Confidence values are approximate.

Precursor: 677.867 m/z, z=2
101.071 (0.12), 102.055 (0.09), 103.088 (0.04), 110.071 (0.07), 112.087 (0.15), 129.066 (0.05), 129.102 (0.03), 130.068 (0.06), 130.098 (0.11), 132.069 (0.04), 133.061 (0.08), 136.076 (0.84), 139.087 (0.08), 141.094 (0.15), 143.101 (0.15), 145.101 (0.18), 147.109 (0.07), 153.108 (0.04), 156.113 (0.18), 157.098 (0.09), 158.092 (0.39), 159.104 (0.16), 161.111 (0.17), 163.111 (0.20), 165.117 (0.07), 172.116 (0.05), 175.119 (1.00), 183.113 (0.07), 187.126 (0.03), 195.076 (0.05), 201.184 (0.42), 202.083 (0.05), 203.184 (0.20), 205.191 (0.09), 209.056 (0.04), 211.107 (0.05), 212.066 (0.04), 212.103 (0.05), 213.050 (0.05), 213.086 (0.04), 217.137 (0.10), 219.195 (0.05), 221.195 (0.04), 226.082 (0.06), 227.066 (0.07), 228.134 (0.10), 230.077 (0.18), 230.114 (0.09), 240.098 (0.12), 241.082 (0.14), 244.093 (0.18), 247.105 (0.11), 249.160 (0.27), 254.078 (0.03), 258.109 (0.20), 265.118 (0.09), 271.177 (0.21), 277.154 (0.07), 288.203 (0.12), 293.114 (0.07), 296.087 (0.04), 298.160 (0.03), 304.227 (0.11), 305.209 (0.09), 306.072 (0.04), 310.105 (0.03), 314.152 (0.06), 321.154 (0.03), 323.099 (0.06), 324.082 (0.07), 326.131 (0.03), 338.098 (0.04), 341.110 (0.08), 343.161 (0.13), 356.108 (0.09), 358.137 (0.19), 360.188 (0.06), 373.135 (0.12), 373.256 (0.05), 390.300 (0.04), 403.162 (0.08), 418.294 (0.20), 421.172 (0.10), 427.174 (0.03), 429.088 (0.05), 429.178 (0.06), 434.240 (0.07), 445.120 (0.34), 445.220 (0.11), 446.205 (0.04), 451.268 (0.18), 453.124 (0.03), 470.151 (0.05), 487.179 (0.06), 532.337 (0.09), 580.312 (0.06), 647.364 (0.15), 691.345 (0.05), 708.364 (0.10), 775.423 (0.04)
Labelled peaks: 175.119: y1 +R; 288.203: y2 +L; 451.268: y3 +Y; 580.312: y4 +E; 708.364: y5 +Q; 418.294: b1 +[iTRAQ8plex]-L; 532.337: b2 +N; 647.364: b3 +D; 775.423: b4 +Q; 158.092: y1-NH3; 271.177: y2-NH3; 434.240: y3-NH3; 691.345: y5-NH3; 390.300: a1; 358.137: internal NDQ; 373.135: internal DQE; 403.162: internal QEY-H2O; 421.172: internal QEY; 487.179: internal NDQE; 101.071: imm. Q; 102.055: imm. E; 112.087: imm. R-NH3; 136.076: imm. Y; 305.209: intact tag
Assignment: [iTRAQ8plex]-LNDQEYLR (99%)
Theoretical neutral mass: 1353.7195 Da; Intensity explained: 40%

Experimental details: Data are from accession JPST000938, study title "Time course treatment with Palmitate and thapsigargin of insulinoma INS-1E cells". Material from Rattus rattus was analysed. Proteolytic enzyme: trypsin. Tandem mass spectra were obtained on LTQ Orbitrap Velos by means of HCD fragmentation.